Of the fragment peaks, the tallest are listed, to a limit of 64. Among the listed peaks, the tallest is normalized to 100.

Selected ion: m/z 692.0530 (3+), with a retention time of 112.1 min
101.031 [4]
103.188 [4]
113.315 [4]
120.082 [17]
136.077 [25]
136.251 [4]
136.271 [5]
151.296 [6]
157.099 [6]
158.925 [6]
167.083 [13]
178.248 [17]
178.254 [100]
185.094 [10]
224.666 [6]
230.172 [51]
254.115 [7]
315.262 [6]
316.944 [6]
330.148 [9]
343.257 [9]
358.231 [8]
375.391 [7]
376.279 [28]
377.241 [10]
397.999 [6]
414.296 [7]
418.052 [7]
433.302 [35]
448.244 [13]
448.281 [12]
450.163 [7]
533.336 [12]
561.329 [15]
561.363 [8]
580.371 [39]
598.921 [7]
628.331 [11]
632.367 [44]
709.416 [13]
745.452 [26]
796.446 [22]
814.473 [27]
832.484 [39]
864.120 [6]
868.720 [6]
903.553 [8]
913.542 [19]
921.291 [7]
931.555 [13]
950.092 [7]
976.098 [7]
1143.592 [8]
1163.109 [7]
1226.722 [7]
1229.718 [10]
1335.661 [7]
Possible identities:
#1 [TMT6plex]-W[Dioxidation]LAISVPSYSEFGK[TMT6plex] 0.90
Modified residues: a TMT 6/10/11-plex tag on the N-terminus, dioxidation on W1 and a TMT 6/10/11-plex tag on K14
Chemical formula: C92[13C]8H150N18[15N]2O27
Theoretical neutral mass: 2073.1188 Da
Precursor error: +8.8 ppm
Share of listed intensity explained: 58%
Source protein: Uncharacterized protein (Dhaf_4671, B8FXR7)
Observed mass: 2073.137 Da
Assigned peaks: [(120.082, "F immonium"), (136.077, "Y immonium"), (157.099, "internal-PS-CO"), (167.083, "internal-PS-H2O"), (185.094, "internal-PS"), (230.172, "whole tag"), (376.279, "y1"), (433.302, "y2"), (448.244, "b1"), (533.336, "a2"), (561.329, "b2"), (580.371, "y3"), (632.367, "b3"), (709.416, "y4"), (745.452, "b4"), (796.446, "y5"), (814.473, "b5-H2O"), (832.484, "b5"), (903.553, "a6"), (913.542, "b6-H2O"), (931.555, "b6"), (1143.592, "y8")]

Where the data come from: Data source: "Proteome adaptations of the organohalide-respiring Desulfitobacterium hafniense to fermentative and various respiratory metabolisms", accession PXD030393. The sample originates from Desulfitobacterium hafniense DCB-2. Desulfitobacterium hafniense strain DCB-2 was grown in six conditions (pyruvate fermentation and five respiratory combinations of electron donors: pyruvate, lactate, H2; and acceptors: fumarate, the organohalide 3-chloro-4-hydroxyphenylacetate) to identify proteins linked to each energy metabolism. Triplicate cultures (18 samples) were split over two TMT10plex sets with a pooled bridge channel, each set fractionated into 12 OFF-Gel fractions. Experimental condition: strain: DCB-2; material: cells; extract: OFF-Gel peptide fraction; fraction: 07. Peptides were produced with trypsin as the protease. Acquisition details: instrument Orbitrap Fusion Lumos, fragmentation HCD.